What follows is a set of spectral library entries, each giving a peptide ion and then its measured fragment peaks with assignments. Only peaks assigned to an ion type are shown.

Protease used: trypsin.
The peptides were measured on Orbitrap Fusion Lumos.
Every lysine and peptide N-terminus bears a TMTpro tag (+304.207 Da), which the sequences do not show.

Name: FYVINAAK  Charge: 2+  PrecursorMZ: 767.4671
BEGIN PEAKS
228.134=2 <IN internal>
263.138=3 <YV internal>
305.214=24 <cleaved tag>
424.287=26 <a1>
451.320=48 <y1>
452.283=70 <b1>
522.356=42 <y2>
587.351=16 <a2>
593.394=37 <y3>
615.346=84 <b2>
686.418=21 <a3>
690.409=6 <y4-NH3>
707.436=60 <y4>
714.414=100 <b3>
758.955=13 <precursor-NH3²⁺>
803.497=2 <y5-NH3>
820.520=52 <y5>
827.498=58 <b4>
913.548=4 <a5>
919.587=21 <y6>
941.540=41 <b5>
984.582=3 <a6>
1012.577=39 <b6>
1066.588=2 <b7-NH3>
1082.650=24 <y7>
1083.614=24 <b7>
END PEAKS
How sure: very strong